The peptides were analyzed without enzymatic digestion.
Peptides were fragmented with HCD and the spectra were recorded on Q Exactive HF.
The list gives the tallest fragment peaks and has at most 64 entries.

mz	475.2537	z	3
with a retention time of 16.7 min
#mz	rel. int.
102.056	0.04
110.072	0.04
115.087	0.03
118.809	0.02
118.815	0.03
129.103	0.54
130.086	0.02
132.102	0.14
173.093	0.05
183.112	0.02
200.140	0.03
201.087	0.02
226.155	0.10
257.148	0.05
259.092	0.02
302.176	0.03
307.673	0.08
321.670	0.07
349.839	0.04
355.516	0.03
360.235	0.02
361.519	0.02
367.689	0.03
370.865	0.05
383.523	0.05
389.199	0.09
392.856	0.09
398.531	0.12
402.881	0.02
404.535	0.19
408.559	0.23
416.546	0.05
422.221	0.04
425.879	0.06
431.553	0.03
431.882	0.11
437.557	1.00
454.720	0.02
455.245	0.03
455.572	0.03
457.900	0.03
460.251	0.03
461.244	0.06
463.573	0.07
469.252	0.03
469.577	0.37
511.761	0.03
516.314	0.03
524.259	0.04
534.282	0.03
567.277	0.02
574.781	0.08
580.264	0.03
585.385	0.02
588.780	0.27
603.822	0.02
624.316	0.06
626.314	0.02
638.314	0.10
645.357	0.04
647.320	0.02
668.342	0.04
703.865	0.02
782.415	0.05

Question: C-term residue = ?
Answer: Leucine or isoleucine (L/I).

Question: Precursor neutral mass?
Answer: Neutral mass = 3 × (m/z − 1.00728) = 1422.739 Da.

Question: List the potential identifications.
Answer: AERREHEREVL
Confidence: 99%

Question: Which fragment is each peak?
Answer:
- 132.102: y1
- 516.314: y4
- 645.357: y5
- 782.415: y6
- 534.282: y8^2
- 408.559: y9^3
- 201.087: b2
- 257.148: b4^2
- 321.670: b5^2
- 454.720: b7^2
- 603.822: y9-NH3^2
- 668.342: y10-NH3^2
- 624.316: b5-H2O
- 524.259: b8-NH3^2
- 588.780: b9-NH3^2
- 638.314: b10-NH3^2
- 173.093: a2
- 469.252: p-H2O^3
- 469.577: p-NH3^3
- 102.056: imm. E
- 110.072: imm. H